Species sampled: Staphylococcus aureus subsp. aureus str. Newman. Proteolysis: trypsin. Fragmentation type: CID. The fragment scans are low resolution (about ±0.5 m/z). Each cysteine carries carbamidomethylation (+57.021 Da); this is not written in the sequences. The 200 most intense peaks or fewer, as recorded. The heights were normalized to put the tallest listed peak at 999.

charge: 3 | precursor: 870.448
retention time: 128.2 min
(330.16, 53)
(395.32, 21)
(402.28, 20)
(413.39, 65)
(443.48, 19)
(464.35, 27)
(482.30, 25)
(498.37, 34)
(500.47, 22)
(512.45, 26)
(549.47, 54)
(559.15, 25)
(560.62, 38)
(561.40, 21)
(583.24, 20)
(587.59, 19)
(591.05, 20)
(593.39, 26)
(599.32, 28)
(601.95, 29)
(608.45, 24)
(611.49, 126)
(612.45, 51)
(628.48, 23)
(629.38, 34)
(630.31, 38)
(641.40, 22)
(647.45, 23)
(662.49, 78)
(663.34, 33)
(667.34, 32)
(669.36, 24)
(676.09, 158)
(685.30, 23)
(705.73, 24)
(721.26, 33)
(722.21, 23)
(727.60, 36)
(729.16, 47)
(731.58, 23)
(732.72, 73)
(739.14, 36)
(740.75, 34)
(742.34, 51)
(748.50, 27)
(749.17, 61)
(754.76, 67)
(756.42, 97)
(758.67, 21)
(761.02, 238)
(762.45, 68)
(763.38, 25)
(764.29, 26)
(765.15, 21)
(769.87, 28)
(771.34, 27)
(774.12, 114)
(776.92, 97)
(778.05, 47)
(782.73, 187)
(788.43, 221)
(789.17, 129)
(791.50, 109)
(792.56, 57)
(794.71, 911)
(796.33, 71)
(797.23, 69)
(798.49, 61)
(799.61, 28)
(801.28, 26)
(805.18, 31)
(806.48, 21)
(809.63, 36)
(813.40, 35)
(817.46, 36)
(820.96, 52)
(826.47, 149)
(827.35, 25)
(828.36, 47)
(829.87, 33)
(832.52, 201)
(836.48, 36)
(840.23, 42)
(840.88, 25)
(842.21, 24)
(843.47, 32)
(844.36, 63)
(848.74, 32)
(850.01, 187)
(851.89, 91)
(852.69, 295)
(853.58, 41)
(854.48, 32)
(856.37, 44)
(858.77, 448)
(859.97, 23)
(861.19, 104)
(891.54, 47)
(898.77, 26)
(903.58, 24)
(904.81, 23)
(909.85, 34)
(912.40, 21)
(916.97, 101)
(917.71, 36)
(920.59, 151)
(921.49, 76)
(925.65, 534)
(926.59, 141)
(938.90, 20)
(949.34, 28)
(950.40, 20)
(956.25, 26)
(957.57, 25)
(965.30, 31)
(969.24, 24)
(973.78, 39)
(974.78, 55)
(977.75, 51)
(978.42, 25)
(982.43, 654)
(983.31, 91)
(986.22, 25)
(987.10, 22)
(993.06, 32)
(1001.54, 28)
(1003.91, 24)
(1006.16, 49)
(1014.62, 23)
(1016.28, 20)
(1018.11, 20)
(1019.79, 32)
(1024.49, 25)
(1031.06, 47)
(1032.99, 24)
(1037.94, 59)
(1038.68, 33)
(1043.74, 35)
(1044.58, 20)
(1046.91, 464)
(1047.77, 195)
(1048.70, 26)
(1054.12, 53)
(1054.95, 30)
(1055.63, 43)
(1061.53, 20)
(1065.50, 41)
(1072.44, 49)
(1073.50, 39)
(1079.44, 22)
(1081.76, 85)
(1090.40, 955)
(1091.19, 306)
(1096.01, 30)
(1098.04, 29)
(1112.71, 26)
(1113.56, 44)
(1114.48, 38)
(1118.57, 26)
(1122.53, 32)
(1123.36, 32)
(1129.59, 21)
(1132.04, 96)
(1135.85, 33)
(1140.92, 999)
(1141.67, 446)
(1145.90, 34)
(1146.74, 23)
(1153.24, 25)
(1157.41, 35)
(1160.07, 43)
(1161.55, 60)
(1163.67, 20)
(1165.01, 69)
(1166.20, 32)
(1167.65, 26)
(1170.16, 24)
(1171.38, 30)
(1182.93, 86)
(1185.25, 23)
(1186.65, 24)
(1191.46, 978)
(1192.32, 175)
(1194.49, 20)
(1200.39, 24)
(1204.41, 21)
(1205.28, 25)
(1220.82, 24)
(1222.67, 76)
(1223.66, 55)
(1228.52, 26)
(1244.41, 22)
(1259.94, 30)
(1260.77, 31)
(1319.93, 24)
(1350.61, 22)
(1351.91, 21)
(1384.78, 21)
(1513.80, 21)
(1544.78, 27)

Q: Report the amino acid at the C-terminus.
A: Arginine, symbol R.

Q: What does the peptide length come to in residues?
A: 22 residues in total.

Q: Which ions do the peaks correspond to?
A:
y3	402.28
y5	662.49
y6	791.50
y7	920.59
y10	1222.67
y11 2+	676.09
y14 2+	861.19
y15 2+	925.65
y16 2+	982.43
y17 2+	1046.91
y18 2+	1090.40
y19 2+	1140.92
y19 3+	761.02
y20 2+	1191.46
y20 3+	794.71
y21 3+	832.52
b3	330.16
y14-H2O 2+	851.89
y15-NH3 2+ or y15-H2O 2+	916.97
y19-NH3 2+ or y19-H2O 2+	1132.04
y5 isotope	663.34
y6 isotope	792.56
y7 isotope	921.49
y10 isotope	1223.66

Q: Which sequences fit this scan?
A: DLTTSEIEEQIKSSKEELFNLR
Estimated confidence: 99%

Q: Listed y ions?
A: y3, y5, y6, y7, y10, y11, y14, y15, y16, y17, y18, y19, y20 and y21.

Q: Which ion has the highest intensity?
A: Peak at m/z 1140.92, assigned y19 2+: the last 19 residues (TSEIEEQIKSSKEELFNLR), charge 2+.

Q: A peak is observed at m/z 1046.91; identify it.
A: What appears at m/z 1046.91 is y17 2+, namely the last 17 residues (EIEEQIKSSKEELFNLR), charge 2+.

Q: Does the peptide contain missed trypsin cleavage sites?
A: The peptide has 2, after K12 and K15.